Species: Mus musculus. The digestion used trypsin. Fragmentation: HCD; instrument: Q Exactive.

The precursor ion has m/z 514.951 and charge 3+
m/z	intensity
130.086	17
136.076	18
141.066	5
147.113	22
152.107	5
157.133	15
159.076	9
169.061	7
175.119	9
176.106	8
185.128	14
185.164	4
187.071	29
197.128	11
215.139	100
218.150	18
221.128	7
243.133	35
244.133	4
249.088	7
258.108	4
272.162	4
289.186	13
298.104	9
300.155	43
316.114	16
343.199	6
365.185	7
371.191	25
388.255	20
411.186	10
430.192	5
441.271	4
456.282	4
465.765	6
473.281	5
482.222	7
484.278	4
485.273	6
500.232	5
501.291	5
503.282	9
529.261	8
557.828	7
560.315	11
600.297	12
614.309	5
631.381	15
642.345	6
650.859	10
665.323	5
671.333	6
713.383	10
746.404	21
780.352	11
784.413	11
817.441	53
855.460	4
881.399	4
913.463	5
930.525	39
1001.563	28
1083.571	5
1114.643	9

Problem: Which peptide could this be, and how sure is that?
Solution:
1. LEGELALADKDVAAK, 0.99

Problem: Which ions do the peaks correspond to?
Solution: 130.086: y1-NH3, 147.113: y1, 157.133: int(LA-CO), 159.076: int(EG-CO), 169.061: int(EG-H2O), 185.128: int(LA), 187.071: int(EG), 215.139: a2, 218.150: y2, 243.133: b2, 272.162: a3, 289.186: y3, 298.104: int(EGE-H2O), 300.155: b3, 316.114: int(EGE), 343.199: int(KDV), 371.191: int(GELA), 388.255: y4, 411.186: b4-H2O, 430.192: int(ADKD), 465.765: y9^2, 485.273: y5-H2O, 503.282: y5, 557.828: y11^2, 631.381: y6, 642.345: y13-NH3^2, 650.859: y13^2, 746.404: y7, 817.441: y8, 930.525: y9, 1001.563: y10, 1114.643: y11

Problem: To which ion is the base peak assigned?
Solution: The signal at m/z 215.139 is annotated a2: the first 2 residues (LE), charge 1+, minus CO.

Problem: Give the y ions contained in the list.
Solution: y1, y2, y3, y4, y5, y6, y7, y8, y9, y10, y11 and y13.

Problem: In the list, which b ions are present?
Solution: b2 and b3.